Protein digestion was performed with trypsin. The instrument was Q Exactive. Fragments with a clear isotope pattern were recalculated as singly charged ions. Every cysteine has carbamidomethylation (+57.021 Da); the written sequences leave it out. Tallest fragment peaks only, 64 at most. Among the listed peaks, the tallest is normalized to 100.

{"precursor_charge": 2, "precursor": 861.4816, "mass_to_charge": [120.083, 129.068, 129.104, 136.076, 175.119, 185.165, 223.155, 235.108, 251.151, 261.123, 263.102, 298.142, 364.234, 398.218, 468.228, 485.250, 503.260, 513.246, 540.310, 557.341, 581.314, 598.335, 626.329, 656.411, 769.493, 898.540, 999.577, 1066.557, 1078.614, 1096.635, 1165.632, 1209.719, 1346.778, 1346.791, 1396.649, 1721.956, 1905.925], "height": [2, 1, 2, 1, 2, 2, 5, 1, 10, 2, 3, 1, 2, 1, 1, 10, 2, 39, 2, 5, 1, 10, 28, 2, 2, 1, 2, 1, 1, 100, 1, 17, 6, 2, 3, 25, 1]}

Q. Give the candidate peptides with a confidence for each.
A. DFLHLPTEIVPATLR, almost certain, 99%

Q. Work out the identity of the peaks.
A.
immonium F 120.083
y1 175.119
LH-CO internal 223.155
a2 235.108
LH internal 251.151
b2 263.102
LHL internal 364.234
FLH internal 398.218
a4 485.250
b4 513.246
y5-NH3 540.310
y5 557.341
a5 598.335
b5 626.329
y6 656.411
y7 769.493
y8 898.540
y9 999.577
b9 1066.557
y10 1096.635
b10 1165.632
y11 1209.719
y12 1346.778
precursor 1721.956

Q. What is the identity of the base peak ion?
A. Peak at m/z 1096.635, assigned y10: the last 10 residues (PTEIVPATLR), charge 1+.

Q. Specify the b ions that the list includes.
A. b2, b4, b5, b9 and b10.

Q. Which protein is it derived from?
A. Plectin/eS10 N-terminal domain-containing protein (NEMVEDRAFT_v1g239161, A7RLM9), residues 79 to 93.

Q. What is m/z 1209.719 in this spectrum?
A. The peak at m/z 1209.719 is the ion y11, which here means the last 11 residues (LPTEIVPATLR), charge 1+.